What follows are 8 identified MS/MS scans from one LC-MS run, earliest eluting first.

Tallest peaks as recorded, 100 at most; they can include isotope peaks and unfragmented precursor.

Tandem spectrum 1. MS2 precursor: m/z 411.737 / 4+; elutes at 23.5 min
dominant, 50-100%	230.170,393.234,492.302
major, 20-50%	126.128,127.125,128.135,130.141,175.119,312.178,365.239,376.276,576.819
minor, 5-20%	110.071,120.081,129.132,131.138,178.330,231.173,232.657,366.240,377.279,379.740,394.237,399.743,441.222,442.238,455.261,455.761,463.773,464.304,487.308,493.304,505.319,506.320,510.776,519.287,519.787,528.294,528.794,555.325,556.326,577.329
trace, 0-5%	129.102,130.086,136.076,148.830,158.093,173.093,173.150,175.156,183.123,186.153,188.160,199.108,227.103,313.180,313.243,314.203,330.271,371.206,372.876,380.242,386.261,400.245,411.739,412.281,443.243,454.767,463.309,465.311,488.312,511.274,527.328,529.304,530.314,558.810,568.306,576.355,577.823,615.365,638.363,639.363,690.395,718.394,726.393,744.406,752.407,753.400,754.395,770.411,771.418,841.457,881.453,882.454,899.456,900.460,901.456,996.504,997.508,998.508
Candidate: [TMT6plex]-YVPEQK[TMT6plex]EHR
Reliability: 0.99
Protein's organism: Homo sapiens
Peaks accounted for: 110.071 immonium H, 126.128 tag reporter, 127.125 tag reporter, 128.135 tag reporter, 129.132 tag reporter, 130.141 tag reporter, 131.138 tag reporter, 136.076 immonium Y, 158.093 y1-NH3, 175.119 y1, 199.108 internal PE-CO, 227.103 internal PE, 230.170 cleaved tag, 231.173 cleaved tag M+1, 312.178 y2, 313.180 y2 M+1, 365.239 a1, 366.240 a1 M+1, 393.234 b1, 394.237 b1 M+1, 399.743 y4^2, 400.245 y4^2 M+1, 411.739 p^4, 441.222 y3, 454.767 y5-H2O^2, 455.261 y5-NH3^2, 455.761 y5-NH3^2 M+1, 463.773 y5^2, 464.304 a2, 465.311 a2 M+1, 487.308 internal K[TMT6plex]E, 488.312 internal K[TMT6plex]E M+1, 492.302 b2, 493.304 b2 M+1, 519.287 y6-H2O^2, 519.787 y6-H2O^2 M+1, 528.294 y6^2, 528.794 y6^2 M+1, 568.306 y7-NH3^2, 576.819 y7^2, 615.365 internal EQK[TMT6plex], 718.394 b4, 744.406 internal EQK[TMT6plex]E, 841.457 internal PEQK[TMT6plex]E

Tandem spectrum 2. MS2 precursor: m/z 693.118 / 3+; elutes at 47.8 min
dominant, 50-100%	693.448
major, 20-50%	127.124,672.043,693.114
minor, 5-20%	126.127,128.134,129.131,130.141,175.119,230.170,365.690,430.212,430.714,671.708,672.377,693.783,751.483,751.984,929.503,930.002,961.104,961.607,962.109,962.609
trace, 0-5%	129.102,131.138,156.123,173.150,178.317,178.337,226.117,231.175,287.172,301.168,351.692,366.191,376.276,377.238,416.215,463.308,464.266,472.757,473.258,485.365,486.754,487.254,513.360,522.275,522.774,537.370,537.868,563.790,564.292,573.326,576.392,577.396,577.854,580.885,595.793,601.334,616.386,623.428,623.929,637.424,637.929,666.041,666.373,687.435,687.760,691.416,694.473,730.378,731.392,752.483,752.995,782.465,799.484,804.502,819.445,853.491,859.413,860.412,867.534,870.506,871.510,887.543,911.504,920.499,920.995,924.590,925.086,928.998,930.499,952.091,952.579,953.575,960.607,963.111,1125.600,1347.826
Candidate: [TMT6plex]-K[TMT6plex]K[TMT6plex]ESILDLSK[TMT6plex]
Reliability: 0.90
Protein's organism: Homo sapiens
Peaks accounted for: 126.127 tag reporter, 127.124 tag reporter, 128.134 tag reporter, 129.131 tag reporter, 130.141 tag reporter, 131.138 tag reporter, 230.170 cleaved tag, 231.175 cleaved tag M+1, 376.276 y1, 463.308 y2, 537.370 b3^2, 537.868 b3^2 M+1, 576.392 y3, 577.396 y3 M+1, 580.885 b4^2, 637.424 b5^2, 637.929 b5^2 M+1, 687.435 p-NH3^3, 691.416 y4, 693.114 p^3, 751.483 b7^2, 751.984 b7^2 M+1, 752.483 b7^2 M+2, 804.502 y5

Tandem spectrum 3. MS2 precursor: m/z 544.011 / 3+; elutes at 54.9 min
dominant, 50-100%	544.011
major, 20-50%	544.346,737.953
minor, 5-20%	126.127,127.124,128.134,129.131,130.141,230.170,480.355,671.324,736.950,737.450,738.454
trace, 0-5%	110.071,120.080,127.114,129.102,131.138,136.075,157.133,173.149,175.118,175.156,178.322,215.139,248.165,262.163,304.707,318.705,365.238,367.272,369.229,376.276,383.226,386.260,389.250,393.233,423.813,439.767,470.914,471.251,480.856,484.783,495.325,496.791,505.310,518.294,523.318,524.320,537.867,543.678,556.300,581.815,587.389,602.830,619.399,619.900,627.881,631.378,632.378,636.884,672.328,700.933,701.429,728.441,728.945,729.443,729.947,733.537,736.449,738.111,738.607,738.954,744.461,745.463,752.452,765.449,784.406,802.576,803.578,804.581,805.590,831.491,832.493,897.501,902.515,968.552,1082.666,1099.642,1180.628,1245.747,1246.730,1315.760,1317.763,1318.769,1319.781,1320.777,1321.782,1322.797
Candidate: [TMT6plex]-YYDILK[TMT6plex]K[TMT6plex]
Reliability: 0.98
Peaks accounted for: 126.127 tag reporter, 127.124 tag reporter, 128.134 tag reporter, 129.131 tag reporter, 130.141 tag reporter, 131.138 tag reporter, 136.075 immonium Y, 230.170 cleaved tag, 365.238 a1, 367.272 y2^2, 376.276 y1, 393.233 b1, 423.813 y3^2, 480.355 y4^2, 480.856 y4^2 M+1, 537.867 y5^2, 544.011 p^3, 544.346 p^3 M+1, 556.300 b2, 619.399 y6^2, 619.900 y6^2 M+1, 627.881 b6^2, 671.324 b3, 672.328 b3 M+1, 733.537 y2, 784.406 b4, 897.501 b5

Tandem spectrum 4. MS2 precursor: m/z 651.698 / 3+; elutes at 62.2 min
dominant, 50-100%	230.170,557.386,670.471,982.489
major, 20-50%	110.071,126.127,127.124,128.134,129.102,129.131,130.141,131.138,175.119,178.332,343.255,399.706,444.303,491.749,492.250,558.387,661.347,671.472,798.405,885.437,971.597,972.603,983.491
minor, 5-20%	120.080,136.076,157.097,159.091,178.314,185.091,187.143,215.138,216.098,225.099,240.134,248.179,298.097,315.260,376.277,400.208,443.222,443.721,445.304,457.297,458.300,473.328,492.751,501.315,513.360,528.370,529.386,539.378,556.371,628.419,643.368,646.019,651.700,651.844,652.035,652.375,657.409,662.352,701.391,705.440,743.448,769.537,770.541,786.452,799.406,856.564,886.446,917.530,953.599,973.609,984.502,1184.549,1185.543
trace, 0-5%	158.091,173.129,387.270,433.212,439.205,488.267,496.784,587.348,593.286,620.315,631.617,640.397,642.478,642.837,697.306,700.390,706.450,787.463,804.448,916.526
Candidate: [TMT6plex]-LTIIVSDPSHC[Carbamidomethyl]NVLR
Reliability: 0.99
Protein's organism: Homo sapiens
Peaks accounted for: 110.071 immonium H, 126.127 tag reporter, 127.124 tag reporter, 128.134 tag reporter, 129.131 tag reporter, 130.141 tag reporter, 131.138 tag reporter, 157.097 internal PS-CO, 158.091 y1-NH3, 175.119 y1, 185.091 internal PS, 187.143 internal TI-CO, 215.138 internal TI, 225.099 internal SH, 230.170 cleaved tag, 298.097 internal HC[Carbamidomethyl], 315.260 a1, 343.255 b1, 387.270 y3, 399.706 y6^2, 400.208 y6^2 M+1, 443.222 y7^2, 443.721 y7^2 M+1, 444.303 b2, 445.304 b2 M+1, 491.749 y8^2, 492.250 y8^2 M+1, 492.751 y8^2 M+2, 501.315 y4, 529.386 a3, 539.378 b3-H2O, 557.386 b3, 558.387 b3 M+1, 642.478 a4, 646.019 p-NH3^3, 651.700 p^3, 652.035 p^3 M+1, 652.375 p^3 M+2, 661.347 y5, 662.352 y5 M+1, 670.471 b4, 671.472 b4 M+1, 769.537 b5, 770.541 b5 M+1, 798.405 y6, 799.406 y6 M+1, 856.564 b6, 885.437 y7, 886.446 y7 M+1, 971.597 b7, 972.603 b7 M+1, 973.609 b7 M+2, 982.489 y8, 983.491 y8 M+1, 984.502 y8 M+2, 1184.549 y10, 1185.543 y10 M+1

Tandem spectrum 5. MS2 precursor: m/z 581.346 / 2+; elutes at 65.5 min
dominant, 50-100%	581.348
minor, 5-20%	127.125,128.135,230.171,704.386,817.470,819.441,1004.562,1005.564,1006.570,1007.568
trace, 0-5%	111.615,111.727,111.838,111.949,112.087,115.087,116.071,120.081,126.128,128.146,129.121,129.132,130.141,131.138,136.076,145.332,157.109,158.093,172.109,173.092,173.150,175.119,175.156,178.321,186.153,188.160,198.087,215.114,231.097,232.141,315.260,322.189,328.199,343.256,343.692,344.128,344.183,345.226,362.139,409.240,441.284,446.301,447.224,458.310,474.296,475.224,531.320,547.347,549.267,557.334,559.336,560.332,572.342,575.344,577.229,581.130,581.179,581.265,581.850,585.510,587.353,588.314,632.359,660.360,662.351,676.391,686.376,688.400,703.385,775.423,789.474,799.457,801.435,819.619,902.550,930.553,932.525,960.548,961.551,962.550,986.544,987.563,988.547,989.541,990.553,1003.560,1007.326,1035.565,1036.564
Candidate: [TMT6plex]-LMTEILGR
Reliability: 0.99
Protein's organism: Homo sapiens
Peaks accounted for: 112.087 immonium R-NH3, 126.128 tag reporter, 127.125 tag reporter, 128.135 tag reporter, 129.132 tag reporter, 130.141 tag reporter, 131.138 tag reporter, 157.109 y1-H2O, 158.093 y1-NH3, 175.119 y1, 215.114 y2-NH3, 230.171 cleaved tag, 231.097 internal TE, 232.141 y2, 315.260 a1, 328.199 y3-NH3, 343.256 b1, 344.128 internal MTE-H2O, 344.183 internal TEI, 345.226 y3, 362.139 internal MTE, 441.284 y4-NH3, 446.301 a2, 458.310 y4, 474.296 b2, 475.224 internal MTEI, 547.347 a3, 557.334 b3-H2O, 572.342 p-H2O^2, 575.344 b3, 581.348 p^2, 581.850 p^2 M+1, 587.353 y5, 676.391 a4, 686.376 b4-H2O, 688.400 y6, 704.386 b4, 789.474 a5, 799.457 b5-H2O, 801.435 y7-H2O, 817.470 b5, 819.441 y7, 930.553 b6

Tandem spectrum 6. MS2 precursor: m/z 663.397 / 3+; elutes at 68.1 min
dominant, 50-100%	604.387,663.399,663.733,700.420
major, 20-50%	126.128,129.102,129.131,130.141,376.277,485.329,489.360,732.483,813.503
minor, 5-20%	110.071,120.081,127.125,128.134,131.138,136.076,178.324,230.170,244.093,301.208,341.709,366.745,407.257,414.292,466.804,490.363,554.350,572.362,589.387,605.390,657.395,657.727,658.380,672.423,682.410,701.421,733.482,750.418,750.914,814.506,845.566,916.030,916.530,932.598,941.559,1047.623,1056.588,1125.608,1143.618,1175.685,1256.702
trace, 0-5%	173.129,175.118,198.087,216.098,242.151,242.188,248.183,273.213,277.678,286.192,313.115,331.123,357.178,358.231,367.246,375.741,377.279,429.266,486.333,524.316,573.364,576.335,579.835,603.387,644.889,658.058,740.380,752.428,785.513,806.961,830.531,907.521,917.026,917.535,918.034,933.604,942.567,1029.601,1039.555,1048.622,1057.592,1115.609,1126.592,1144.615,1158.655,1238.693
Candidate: [TMT6plex]-AGLAASLQLTETQVK[TMT6plex]
Reliability: 0.90
Protein's organism: Homo sapiens
Peaks accounted for: 126.128 tag reporter, 127.125 tag reporter, 128.134 tag reporter, 129.131 tag reporter, 130.141 tag reporter, 131.138 tag reporter, 230.170 cleaved tag, 242.151 internal GLA, 273.213 a1, 301.208 b1, 358.231 b2, 376.277 y1, 377.279 y1 M+1, 524.316 y7^2, 579.835 y8-NH3^2, 644.889 y9^2, 657.395 p-H2O^3, 657.727 p-H2O^3 M+1, 658.058 p-H2O^3 M+2, 663.399 p^3, 663.733 p^3 M+1, 672.423 a6, 682.410 b6-H2O, 700.420 b6, 701.421 b6 M+1, 785.513 a7, 813.503 b7, 814.506 b7 M+1, 941.559 b8, 942.567 b8 M+1, 1047.623 y7, 1048.622 y7 M+1, 1158.655 y8-NH3, 1175.685 y8

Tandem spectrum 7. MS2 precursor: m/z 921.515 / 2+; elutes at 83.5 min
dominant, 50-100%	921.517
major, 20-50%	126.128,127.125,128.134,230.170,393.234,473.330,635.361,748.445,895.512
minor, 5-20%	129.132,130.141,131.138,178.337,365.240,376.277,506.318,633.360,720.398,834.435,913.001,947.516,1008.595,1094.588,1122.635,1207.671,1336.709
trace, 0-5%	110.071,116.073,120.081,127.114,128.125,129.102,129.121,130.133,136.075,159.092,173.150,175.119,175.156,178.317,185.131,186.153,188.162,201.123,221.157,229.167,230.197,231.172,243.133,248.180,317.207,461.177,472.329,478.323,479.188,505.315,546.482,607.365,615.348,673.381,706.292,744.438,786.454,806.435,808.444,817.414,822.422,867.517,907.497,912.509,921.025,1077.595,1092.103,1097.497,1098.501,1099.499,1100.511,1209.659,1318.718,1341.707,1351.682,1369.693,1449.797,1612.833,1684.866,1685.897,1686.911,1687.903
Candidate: [TMT6plex]-YIELFLNSC[Carbamidomethyl]PK[TMT6plex]
Reliability: 0.99
Protein's organism: Homo sapiens
Peaks accounted for: 120.081 immonium F, 126.128 tag reporter, 127.125 tag reporter, 128.125 tag reporter, 128.134 tag reporter, 129.132 tag reporter, 130.133 tag reporter, 130.141 tag reporter, 131.138 tag reporter, 136.075 immonium Y, 230.170 cleaved tag, 231.172 cleaved tag M+1, 243.133 internal IE, 365.240 a1, 376.277 y1, 393.234 b1, 473.330 y2, 478.323 a2, 506.318 b2, 607.365 a3, 615.348 y3-H2O, 633.360 y3, 635.361 b3, 720.398 y4, 748.445 b4, 817.414 y5-NH3, 834.435 y5, 867.517 a5, 895.512 b5, 912.509 p-H2O^2, 913.001 p-NH3^2, 921.517 p^2, 947.516 y6, 1008.595 b6, 1094.588 y7, 1122.635 b7, 1207.671 y8, 1318.718 y9-H2O, 1336.709 y9, 1341.707 a9, 1351.682 b9-H2O, 1369.693 b9, 1449.797 y10

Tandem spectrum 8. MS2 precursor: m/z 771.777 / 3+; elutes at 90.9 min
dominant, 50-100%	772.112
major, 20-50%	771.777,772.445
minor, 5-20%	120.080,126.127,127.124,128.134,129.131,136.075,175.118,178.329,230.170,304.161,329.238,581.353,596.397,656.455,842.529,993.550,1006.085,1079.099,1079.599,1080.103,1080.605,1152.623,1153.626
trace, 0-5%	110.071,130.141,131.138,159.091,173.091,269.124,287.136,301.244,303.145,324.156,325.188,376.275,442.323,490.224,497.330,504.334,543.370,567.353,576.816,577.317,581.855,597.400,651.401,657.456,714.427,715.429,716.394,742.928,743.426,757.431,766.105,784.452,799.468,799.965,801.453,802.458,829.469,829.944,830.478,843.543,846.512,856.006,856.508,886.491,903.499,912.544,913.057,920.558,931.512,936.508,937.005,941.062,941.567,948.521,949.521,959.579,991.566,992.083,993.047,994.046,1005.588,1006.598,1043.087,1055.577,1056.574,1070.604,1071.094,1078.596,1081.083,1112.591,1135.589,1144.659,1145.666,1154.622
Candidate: [TMT6plex]-VITLWYRPPELLLGEER
Reliability: 0.99
Peaks accounted for: 126.127 tag reporter, 127.124 tag reporter, 128.134 tag reporter, 129.131 tag reporter, 130.141 tag reporter, 131.138 tag reporter, 136.075 immonium Y, 159.091 immonium W, 175.118 y1, 230.170 cleaved tag, 287.136 y2-NH3, 301.244 a1, 304.161 y2, 324.156 internal PPE, 329.238 b1, 442.323 b2, 490.224 y4, 543.370 b3, 576.816 y10^2, 577.317 y10^2 M+1, 581.353 b7^2, 581.855 b7^2 M+1, 656.455 b4, 657.456 b4 M+1, 716.394 y6, 742.928 b10^2, 743.426 b10^2 M+1, 766.105 p-NH3^3, 771.777 p^3, 799.468 b11^2, 799.965 b11^2 M+1, 829.469 y7, 830.478 y7 M+1, 842.529 b5, 856.006 b12^2, 856.508 b12^2 M+1, 912.544 b13^2, 936.508 y15^2, 937.005 y15^2 M+1, 941.062 b14^2, 941.567 b14^2 M+1, 993.047 y16^2, 993.550 y16^2 M+1, 994.046 y16^2 M+2, 1005.588 b6, 1006.598 b6 M+1, 1055.577 y9, 1056.574 y9 M+1, 1135.589 y10-NH3, 1144.659 b7-NH3, 1145.666 b7-NH3 M+1, 1152.623 y10, 1153.626 y10 M+1, 1154.622 y10 M+2

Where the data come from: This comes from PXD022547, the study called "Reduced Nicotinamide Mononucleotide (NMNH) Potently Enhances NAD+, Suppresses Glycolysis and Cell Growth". The sample originates from Homo sapiens. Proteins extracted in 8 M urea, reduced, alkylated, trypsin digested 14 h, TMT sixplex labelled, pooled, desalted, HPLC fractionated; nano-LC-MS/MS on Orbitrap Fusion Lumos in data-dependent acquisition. Sample conditions: material: cultured cells. Cleavage enzyme: trypsin. Data were collected with HCD fragmentation on Orbitrap Fusion Lumos.